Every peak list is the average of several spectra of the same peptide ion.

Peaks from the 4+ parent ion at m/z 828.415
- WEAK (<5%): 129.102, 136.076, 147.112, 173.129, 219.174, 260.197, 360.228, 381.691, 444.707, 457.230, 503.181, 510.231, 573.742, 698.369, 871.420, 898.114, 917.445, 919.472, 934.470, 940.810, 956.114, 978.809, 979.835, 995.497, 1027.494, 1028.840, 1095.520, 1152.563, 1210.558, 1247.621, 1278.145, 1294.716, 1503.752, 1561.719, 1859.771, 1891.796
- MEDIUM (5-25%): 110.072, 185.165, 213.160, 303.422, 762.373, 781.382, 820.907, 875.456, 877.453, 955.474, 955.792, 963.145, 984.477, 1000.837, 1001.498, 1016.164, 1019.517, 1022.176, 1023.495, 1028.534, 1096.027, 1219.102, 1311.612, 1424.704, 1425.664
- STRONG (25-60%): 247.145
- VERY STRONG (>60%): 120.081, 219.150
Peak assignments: 147.112 [y1+] | 260.197 [y2+] | 762.373 [y6+] | 381.691 [y6++] | 875.456 [y7+] | 1210.558 [y10+] | 1311.612 [y11+] | 1424.704 [y12+] | 781.382 [y13++] | 1019.517 [y17++] | 1278.145 [y22++] | 898.114 [y23+++] | 955.474 [y25+++] | 984.477 [y26+++] | 1022.176 [y27+++] | 247.145 [b2+] | 360.228 [b3+] | 129.102 [y1-H2O+] | 698.369 [y6-CH4SO+] | 1247.621 [y11-CH4SO+] | 1152.563 [b21-NH3++] | 219.150 [a2+] | 185.165 [int. VL-CO] | 213.160 [int. VL] | 503.181 [int. PM(ox)EE] | 110.072 [imm. H] | 120.081 [imm. F] | 136.076 [imm. Y] | 955.792 [y25+++ isotope] | 956.114 [y25+++ 2nd isotope]
Candidates, best first:
- FVLSN(deam)GHGSM(ox)LIYSLLHLTGYDLPM(ox)EELK (0.99)
PTMs: deamidation on N5, oxidation on M10 and oxidation on M25 | Formula: C150H232N34O46S2 | Theoretical neutral mass: 3309.6301 Da | Explained intensity: 68% | Bond coverage: 14 of 28 | Protein's organism: Escherichia coli

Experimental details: Sample organism: Escherichia coli. Precursors were fragmented using HCD.